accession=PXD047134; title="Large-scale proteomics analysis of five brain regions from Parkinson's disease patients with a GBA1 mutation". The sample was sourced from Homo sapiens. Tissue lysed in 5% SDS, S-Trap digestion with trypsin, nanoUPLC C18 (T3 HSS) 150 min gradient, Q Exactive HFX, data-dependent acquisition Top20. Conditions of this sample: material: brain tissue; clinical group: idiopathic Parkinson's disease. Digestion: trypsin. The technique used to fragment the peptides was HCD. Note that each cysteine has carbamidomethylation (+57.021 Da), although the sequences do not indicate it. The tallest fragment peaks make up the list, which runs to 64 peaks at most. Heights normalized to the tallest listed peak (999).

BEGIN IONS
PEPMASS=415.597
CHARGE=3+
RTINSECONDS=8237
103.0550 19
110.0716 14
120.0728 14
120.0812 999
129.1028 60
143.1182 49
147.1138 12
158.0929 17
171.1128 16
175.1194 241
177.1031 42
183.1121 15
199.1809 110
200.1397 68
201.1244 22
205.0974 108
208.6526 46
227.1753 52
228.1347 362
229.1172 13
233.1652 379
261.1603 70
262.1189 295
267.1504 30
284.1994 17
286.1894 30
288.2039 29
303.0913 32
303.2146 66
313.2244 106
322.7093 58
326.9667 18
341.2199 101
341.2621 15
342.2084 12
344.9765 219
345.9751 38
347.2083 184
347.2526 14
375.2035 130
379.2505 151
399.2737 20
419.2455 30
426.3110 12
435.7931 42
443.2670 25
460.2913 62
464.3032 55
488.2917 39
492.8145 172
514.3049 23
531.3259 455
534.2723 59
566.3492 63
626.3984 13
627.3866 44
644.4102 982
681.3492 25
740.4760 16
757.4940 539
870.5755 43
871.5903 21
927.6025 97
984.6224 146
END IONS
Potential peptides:
  IFGGLILDIKR (confidence 80%)
  LFGGLILDIKR (confidence 15%)
I/L variants: identical fragment masses.
Measured neutral mass: 1243.769 Da
Explained peaks (best match):
120.0812	imm F
143.1182	internal GL-CO
158.0929	y1-NH3
171.1128	internal GL
175.1194	y1
177.1031	internal FG-CO
199.1809	internal LI-CO
200.1397	y3-NH3++
201.1244	internal LD-CO
205.0974	internal FG
208.6526	y3++
227.1753	internal LI
228.1347	internal GGL
229.1172	internal LD
233.1652	a2
261.1603	b2
262.1189	internal FGG
284.1994	internal GLI
286.1894	y2-NH3
303.2146	y2
322.7093	y5++
341.2199	internal GGLI
347.2083	a4
375.2035	b4
379.2505	y6++
399.2737	y3-NH3
435.7931	y7++
460.2913	a5
464.3032	y8++
488.2917	b5
492.8145	y9++
514.3049	y4-NH3
531.3259	y4
566.3492	y10++
626.3984	y5-H2O
627.3866	y5-NH3
644.4102	y5
757.4940	y6
870.5755	y7
927.6025	y8
984.6224	y9